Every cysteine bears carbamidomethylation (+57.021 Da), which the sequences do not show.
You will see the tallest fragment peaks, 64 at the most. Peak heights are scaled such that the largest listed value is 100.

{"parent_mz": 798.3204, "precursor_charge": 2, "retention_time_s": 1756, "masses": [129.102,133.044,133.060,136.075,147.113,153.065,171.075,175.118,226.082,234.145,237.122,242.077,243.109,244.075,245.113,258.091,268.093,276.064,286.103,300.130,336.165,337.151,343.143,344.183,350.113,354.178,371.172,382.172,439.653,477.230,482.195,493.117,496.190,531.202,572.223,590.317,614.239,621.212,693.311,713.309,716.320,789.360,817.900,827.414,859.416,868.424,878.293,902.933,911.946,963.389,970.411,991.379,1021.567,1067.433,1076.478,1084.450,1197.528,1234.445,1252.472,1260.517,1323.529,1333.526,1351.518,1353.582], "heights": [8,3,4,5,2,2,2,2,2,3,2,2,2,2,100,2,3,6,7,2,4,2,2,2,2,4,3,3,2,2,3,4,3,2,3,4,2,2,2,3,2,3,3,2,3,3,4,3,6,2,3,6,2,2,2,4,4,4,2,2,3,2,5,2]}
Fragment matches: 245.11 y2, 344.18 y3, 276.06 b2, 493.12 b4, 621.21 b5, 878.29 b7, 439.65 b7 2+, 991.38 b8, 496.19 b8 2+, 1252.47 b10, 1351.52 b11, 1234.45 b10-H2O, 1333.53 b11-H2O, 963.39 a8, 1323.53 a11, 258.09 int(PC), 371.17 int(PCI), 531.20 int(PCIC), 133.04 imm(C(cam))
Ranked matches: {"DCGCKPCICTVPE": "firm"}
PTMs: only the fixed ones | Formula: C62H102N18O23S4 | Calculated monoisotopic mass: 1594.6248 Da | Share of listed intensity explained: 55% | Bonds covered: 7 of 12 | Cleavage: one end was not made by the enzyme | Order not shown by the fragments: D1-C2, G3-C4, P6-C7, C9-T10, P12-E13

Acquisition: enzyme=trypsin. Instrument = Q Exactive; fragmentation = HCD.